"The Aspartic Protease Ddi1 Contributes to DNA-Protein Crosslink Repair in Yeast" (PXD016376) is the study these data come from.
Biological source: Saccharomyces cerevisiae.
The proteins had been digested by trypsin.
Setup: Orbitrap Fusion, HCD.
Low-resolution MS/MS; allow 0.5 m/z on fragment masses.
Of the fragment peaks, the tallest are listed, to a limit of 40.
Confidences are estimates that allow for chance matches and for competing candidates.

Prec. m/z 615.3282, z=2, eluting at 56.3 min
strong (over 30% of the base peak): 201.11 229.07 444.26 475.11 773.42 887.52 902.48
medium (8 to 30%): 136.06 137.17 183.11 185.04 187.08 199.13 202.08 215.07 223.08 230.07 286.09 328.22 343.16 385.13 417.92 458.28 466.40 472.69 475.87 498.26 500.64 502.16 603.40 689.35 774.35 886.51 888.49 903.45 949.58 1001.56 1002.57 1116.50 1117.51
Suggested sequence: LDVEGLGDLYK[+8.0142] (very high)
Modifications: a heavy SILAC label on K11; Formula: C49[13C]6H88N10[15N]2O19; Calculated monoisotopic mass: 1228.6431 Da; Error: -1.0 ppm; Bonds covered: 5 of 10; Precursor neutral mass: 1228.642 Da
What each peak is:
mz,ion
136.06,imm. Y
201.11,a2
229.07,b2
328.22,b3
603.40,y5
773.42,y7
774.35,y7 isotope
902.48,y8
903.45,y8 isotope
1001.56,y9
1002.57,y9 isotope
1116.50,y10
1117.51,y10 isotope